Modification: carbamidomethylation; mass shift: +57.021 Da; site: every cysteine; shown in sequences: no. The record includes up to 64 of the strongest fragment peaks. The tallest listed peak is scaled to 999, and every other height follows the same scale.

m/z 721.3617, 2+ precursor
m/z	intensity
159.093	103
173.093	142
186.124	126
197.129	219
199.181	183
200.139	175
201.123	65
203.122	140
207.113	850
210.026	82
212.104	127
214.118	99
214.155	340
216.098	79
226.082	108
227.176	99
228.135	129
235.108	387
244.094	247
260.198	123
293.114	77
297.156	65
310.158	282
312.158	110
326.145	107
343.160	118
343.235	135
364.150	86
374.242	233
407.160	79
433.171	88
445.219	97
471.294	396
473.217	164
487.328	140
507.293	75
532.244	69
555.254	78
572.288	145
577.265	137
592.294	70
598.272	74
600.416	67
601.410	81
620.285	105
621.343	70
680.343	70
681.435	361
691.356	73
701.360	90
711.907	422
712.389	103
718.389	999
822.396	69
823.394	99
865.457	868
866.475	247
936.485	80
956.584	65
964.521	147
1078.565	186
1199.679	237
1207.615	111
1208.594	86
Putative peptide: AYENVFPNNFVK (confident)
Theoretical neutral mass: 1440.7038 Da; Error: +3.5 ppm; Intensity explained: 41%; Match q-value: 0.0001; Measured neutral mass: 1440.709 Da; Order not fixed by the main ion series: A1-Y2, N9-K12
Ions assigned: 207.113 -> a2, 235.108 -> b2, 326.145 -> int PNN, 343.160 -> int ENV, 364.150 -> b3, 407.160 -> int YEN, 473.217 -> int FPNN, 507.293 -> y4, 572.288 -> int PNNFV, 577.265 -> b5, 621.343 -> y5, 701.360 -> y6-NH3, 718.389 -> y6, 865.457 -> y7, 964.521 -> y8, 1078.565 -> y9, 1207.615 -> y10

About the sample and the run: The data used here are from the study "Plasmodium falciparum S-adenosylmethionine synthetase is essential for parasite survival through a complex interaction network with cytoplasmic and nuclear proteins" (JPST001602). The study characterises S-adenosylmethionine synthetase (PfSAMS) of Plasmodium falciparum with a conditional knockdown and proximity-dependent biotin identification (BioID). Parasite lines expressing PfSAMS fused to GFP-BirA were biotin-labelled, and biotinylated proteins from schizonts or gametocytes were enriched on streptavidin and compared with controls to define the PfSAMS interaction network. Recorded for this sample: organism: Plasmodium falciparum; strain: NF54; extract: streptavidin pull-down of biotinylated proteins; method: nanoLC-MS/MS Orbitrap Exploris 480 DDA positive mode. Digest: trypsin. Acquired with HCD fragmentation.